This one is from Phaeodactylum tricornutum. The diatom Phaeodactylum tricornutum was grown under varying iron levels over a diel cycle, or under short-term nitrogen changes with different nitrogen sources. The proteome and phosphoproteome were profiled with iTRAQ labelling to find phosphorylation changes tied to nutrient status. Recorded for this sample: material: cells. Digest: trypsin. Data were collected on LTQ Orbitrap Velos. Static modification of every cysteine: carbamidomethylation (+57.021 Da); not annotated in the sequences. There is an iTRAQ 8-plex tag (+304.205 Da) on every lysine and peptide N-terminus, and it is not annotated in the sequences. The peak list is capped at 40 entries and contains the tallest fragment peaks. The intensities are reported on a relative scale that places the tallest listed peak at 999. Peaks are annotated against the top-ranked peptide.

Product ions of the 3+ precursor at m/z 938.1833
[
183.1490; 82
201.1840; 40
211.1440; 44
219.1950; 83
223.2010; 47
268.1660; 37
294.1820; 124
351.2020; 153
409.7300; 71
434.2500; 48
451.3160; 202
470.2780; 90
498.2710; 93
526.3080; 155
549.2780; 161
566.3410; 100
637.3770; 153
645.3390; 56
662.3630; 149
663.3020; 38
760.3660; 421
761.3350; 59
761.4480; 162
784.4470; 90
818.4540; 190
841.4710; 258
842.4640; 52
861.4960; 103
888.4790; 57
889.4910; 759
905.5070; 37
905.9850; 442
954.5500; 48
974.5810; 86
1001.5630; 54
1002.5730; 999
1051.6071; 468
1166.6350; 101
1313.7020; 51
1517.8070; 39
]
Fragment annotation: 451.3160 y1+ +K, 566.3410 y2+ +D, 637.3770 y3+ +A, 784.4470 y4+ +F, 841.4710 y5+ +G, 954.5500 y6+ +L, 1051.6071 y7+ +P, 526.3080 y7++, 1166.6350 y8+ +D, 1313.7020 y9+ +F, 1517.8070 y11+ +GF, 905.9850 y14++ +PPV, 434.2500 b1+ +E, 549.2780 b2+ +D, 662.3630 b3+ +L, 818.4540 b5+ +VG, 889.4910 b6+ +A, 1002.5730 b7+ +I, 861.4960 a6+, 974.5810 a7+, 183.1490 internal IP-CO, 211.1440 internal IP, 268.1660 internal PLG, 294.1820 internal PPV, 351.2020 internal PPVG, 498.2710 internal PPVGF, 645.3390 internal PPVGFF
Hits:
1) EDLVGAIPPVGFFDPLGFADK, probability 99%
Calculated mass: 2811.5308 Da | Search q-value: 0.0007 | Protein match: Uncharacterized protein (PTTT1_LOCUS39300, A0A8J9SEX7)